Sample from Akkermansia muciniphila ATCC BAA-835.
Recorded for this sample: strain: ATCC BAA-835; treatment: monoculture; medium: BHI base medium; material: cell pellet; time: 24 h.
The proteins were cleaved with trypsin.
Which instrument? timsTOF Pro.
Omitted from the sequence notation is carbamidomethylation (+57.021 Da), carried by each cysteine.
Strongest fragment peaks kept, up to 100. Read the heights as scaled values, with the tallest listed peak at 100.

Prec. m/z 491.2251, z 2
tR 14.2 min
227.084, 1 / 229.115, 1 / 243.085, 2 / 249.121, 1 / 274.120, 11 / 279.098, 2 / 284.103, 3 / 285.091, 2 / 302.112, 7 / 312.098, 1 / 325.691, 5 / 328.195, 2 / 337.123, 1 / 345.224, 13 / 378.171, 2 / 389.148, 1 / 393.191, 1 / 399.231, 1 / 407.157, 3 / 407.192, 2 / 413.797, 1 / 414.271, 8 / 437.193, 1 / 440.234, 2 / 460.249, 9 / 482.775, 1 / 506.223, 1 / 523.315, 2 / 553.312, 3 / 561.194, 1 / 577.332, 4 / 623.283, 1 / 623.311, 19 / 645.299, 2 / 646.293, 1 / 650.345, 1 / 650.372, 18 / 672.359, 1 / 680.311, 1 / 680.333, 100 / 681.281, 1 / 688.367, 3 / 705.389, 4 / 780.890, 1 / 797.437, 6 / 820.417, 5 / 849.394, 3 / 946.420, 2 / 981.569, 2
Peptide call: DWGYDVAR, almost certain
Calculated mass: 980.4352 Da | Precursor mass error: +0.5 ppm | Protein: Isocitrate dehydrogenase [NADP] (Amuc_1880, B2UN83) | Protein positions: 244-251 | Order not shown by the fragments: D1-W2, V6-R8
Assigned peaks:
680.333: y6
623.311: y5
345.224: y3
274.120: a2
460.249: y4
302.112: b2
284.103: b2-H2O
328.195: y3-NH3
279.098: int. YD